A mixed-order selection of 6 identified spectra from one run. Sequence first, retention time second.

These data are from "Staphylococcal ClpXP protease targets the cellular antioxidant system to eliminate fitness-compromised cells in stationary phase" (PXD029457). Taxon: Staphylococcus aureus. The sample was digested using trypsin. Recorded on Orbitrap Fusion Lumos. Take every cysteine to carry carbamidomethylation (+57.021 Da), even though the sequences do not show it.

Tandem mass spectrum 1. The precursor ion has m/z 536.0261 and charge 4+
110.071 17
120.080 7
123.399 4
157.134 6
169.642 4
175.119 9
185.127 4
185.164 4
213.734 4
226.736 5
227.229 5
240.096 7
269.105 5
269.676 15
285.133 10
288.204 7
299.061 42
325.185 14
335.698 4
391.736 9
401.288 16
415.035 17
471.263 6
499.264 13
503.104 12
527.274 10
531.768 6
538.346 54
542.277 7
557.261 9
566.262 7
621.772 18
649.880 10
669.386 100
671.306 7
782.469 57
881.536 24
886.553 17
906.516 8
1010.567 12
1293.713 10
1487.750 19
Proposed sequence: QGAIFHSSSDTEVIMHLIR (0.99)
Peak identities: 175.12 -> y1+; 288.20 -> y2+; 401.29 -> y3+; 538.35 -> y4+; 269.68 -> y4++; 669.39 -> y5+; 782.47 -> y6+; 391.74 -> y6++; 881.54 -> y7+; 1487.75 -> y13+; 542.28 -> y14+++; 566.26 -> b11++; 240.10 -> b3-NH3+; 499.26 -> b5-H2O+; 621.77 -> b12-H2O++; 671.31 -> b13-H2O++; 531.77 -> p-NH3++++; 157.13 -> internal AI-CO; 185.13 -> internal AI; 269.11 -> internal MH; 285.13 -> internal FH; 110.07 -> H immonium; 120.08 -> F immonium
Recorded at 75.7 min

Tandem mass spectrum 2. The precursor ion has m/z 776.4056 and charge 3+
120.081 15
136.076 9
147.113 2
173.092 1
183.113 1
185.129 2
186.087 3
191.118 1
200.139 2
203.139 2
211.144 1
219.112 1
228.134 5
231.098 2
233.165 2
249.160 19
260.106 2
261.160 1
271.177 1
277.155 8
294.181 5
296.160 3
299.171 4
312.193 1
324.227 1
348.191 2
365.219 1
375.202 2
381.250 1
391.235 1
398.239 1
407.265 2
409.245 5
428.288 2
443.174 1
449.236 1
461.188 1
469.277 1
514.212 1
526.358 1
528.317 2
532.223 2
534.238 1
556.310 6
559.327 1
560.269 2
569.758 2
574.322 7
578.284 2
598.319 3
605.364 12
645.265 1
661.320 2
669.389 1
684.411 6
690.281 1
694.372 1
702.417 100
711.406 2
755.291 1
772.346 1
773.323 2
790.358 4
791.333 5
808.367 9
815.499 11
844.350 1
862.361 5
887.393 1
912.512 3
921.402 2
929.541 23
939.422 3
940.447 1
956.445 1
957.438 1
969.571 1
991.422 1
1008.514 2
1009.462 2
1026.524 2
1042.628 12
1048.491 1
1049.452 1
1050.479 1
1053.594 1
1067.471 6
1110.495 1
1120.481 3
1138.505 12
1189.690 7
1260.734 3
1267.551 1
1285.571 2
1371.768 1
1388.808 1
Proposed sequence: YIATETEMQAFLNLPPTLFK (0.99)
Peak identities: 147.11 -> y1+; 294.18 -> y2+; 407.27 -> y3+; 605.36 -> y5+; 702.42 -> y6+; 815.50 -> y7+; 929.54 -> y8+; 1042.63 -> y9+; 1189.69 -> y10+; 1260.73 -> y11+; 277.16 -> b2+; 348.19 -> b3+; 449.24 -> b4+; 578.28 -> b5+; 808.37 -> b7+; 1067.47 -> b9+; 1138.51 -> b10+; 1285.57 -> b11+; 684.41 -> y6-H2O+; 912.51 -> y8-NH3+; 1371.77 -> y12-NH3+; 560.27 -> b5-H2O+; 661.32 -> b6-H2O+; 790.36 -> b7-H2O+; 921.40 -> b8-H2O+; 1049.45 -> b9-H2O+; 249.16 -> a2+; 173.09 -> internal AT; 185.13 -> internal IA; 191.12 -> internal AF-CO; 200.14 -> internal LN-CO; 211.14 -> internal LP; 219.11 -> internal AF; 228.13 -> internal LN; 231.10 -> internal TE; 233.17 -> internal FL-CO; 260.11 -> internal MQ; 261.16 -> internal FL; 296.16 -> internal PPT; 312.19 -> internal PTL; 375.20 -> internal FLN; 409.25 -> internal LPPT; 461.19 -> internal TETE; 556.31 -> internal PPTLF; 120.08 -> F immonium; 136.08 -> Y immonium
Recorded at 127.5 min

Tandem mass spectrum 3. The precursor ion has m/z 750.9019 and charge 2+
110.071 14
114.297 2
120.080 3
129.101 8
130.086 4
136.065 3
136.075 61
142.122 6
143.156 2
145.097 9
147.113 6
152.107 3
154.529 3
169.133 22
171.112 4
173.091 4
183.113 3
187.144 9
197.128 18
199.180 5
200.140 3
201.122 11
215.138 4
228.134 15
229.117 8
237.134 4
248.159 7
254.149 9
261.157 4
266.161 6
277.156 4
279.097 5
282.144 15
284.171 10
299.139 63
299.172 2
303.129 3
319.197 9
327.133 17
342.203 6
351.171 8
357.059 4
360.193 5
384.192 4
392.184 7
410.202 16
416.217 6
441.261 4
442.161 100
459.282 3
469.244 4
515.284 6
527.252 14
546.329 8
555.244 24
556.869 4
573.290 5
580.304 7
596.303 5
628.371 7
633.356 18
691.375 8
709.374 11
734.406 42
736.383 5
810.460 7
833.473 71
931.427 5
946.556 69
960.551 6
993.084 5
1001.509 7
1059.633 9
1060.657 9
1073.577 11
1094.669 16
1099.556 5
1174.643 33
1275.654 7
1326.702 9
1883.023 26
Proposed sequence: YYDIIVTSNLATK (0.99)
Peak identities: 147.11 -> y1+; 248.16 -> y2+; 319.20 -> y3+; 546.33 -> y5+; 633.36 -> y6+; 734.41 -> y7+; 833.47 -> y8+; 946.56 -> y9+; 1059.63 -> y10+; 327.13 -> b2+; 442.16 -> b3+; 555.24 -> b4+; 129.10 -> y1-H2O+; 130.09 -> y1-NH3+; 299.14 -> a2+; 527.25 -> a4+; 145.10 -> internal AT-CO; 173.09 -> internal AT; 183.11 -> internal VT-H2O; 200.14 -> internal NL-CO; 201.12 -> internal VT; 228.13 -> internal NL; 229.12 -> internal DI; 279.10 -> internal YD; 299.17 -> internal NLA; 303.13 -> internal TSN; 342.20 -> internal DII; 392.18 -> internal YDI; 136.08 -> Y immonium
Recorded at 70.9 min

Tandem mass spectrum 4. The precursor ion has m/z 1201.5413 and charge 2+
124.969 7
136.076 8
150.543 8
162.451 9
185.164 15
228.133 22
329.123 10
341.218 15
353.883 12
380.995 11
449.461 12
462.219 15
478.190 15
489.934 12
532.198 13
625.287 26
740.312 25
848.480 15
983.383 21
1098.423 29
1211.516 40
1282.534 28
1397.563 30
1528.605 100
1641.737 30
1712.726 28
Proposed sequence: IVQSFDALMDALDNEDYEGEK (0.99)
Peak identities: 462.22 -> y4+; 625.29 -> y5+; 740.31 -> y6+; 983.38 -> y8+; 1098.42 -> y9+; 1211.52 -> y10+; 1282.53 -> y11+; 1397.56 -> y12+; 1528.61 -> y13+; 1712.73 -> y15+; 341.22 -> b3+; 185.16 -> a2+; 228.13 -> internal VQ; 478.19 -> internal QSFD; 136.08 -> Y immonium
Recorded at 122.0 min

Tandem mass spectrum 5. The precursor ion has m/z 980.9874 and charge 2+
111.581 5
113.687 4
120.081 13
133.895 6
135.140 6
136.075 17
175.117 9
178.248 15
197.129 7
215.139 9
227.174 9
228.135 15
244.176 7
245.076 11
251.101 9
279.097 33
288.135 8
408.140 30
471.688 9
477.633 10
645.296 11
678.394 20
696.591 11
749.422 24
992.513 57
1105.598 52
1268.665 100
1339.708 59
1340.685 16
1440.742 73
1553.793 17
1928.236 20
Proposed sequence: YDEITAYLNEAGFSVIR (0.99)
Peak identities: 175.12 -> y1+; 678.39 -> y6+; 749.42 -> y7+; 992.51 -> y9+; 1105.60 -> y10+; 1268.67 -> y11+; 1339.71 -> y12+; 1440.74 -> y13+; 279.10 -> b2+; 408.14 -> b3+; 251.10 -> a2+; 197.13 -> internal IT-H2O; 215.14 -> internal IT; 228.14 -> internal LN; 245.08 -> internal DE; 120.08 -> F immonium; 136.08 -> Y immonium
Recorded at 123.2 min

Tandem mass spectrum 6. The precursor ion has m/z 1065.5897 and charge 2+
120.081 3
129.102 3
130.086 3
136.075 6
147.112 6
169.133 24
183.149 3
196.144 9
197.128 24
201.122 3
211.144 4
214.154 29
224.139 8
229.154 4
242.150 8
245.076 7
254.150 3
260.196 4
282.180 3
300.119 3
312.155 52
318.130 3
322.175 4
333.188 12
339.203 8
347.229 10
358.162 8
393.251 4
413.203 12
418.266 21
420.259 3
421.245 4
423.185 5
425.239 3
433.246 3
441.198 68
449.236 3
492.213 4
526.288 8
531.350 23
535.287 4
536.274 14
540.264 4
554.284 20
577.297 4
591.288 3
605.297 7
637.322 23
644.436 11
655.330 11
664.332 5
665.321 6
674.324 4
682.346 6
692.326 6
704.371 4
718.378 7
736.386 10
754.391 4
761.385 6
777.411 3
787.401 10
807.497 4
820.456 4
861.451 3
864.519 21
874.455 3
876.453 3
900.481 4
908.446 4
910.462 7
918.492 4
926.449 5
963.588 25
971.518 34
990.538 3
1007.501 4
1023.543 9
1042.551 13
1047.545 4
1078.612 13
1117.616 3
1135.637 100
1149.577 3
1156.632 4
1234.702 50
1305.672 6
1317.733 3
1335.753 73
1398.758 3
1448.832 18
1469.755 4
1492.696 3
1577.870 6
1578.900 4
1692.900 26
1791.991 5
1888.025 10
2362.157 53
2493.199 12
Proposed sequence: QLPVDELTVGDVGYIIASIK (0.99)
Peak identities: 147.11 -> y1+; 260.20 -> y2+; 347.23 -> y3+; 418.27 -> y4+; 531.35 -> y5+; 644.44 -> y6+; 807.50 -> y7+; 864.52 -> y8+; 963.59 -> y9+; 1078.61 -> y10+; 1135.64 -> y11+; 1234.70 -> y12+; 1335.75 -> y13+; 1448.83 -> y14+; 1577.87 -> y15+; 1692.90 -> y16+; 1791.99 -> y17+; 242.15 -> b2+; 339.20 -> b3+; 682.35 -> b6+; 129.10 -> y1-H2O+; 130.09 -> y1-NH3+; 1117.62 -> y11-H2O+; 1317.73 -> y13-H2O+; 224.14 -> b2-H2O+; 322.18 -> b3-NH3+; 420.26 -> b4-H2O+; 421.25 -> b4-NH3+; 535.29 -> b5-H2O+; 536.27 -> b5-NH3+; 664.33 -> b6-H2O+; 665.32 -> b6-NH3+; 777.41 -> b7-H2O+; 1149.58 -> b11-H2O+; 1305.67 -> b13-H2O+; 214.15 -> a2+; 169.13 -> internal PV-CO; 183.15 -> internal LP-CO; 197.13 -> internal PV; 201.12 -> internal TV; 211.14 -> internal LP; 245.08 -> internal DE; 312.16 -> internal PVD; 358.16 -> internal DEL; 425.24 -> internal LPVD; 433.25 -> internal VGYI; 441.20 -> internal PVDE; 554.28 -> internal PVDEL; 655.33 -> internal PVDELT; 136.08 -> Y immonium
Recorded at 129.5 min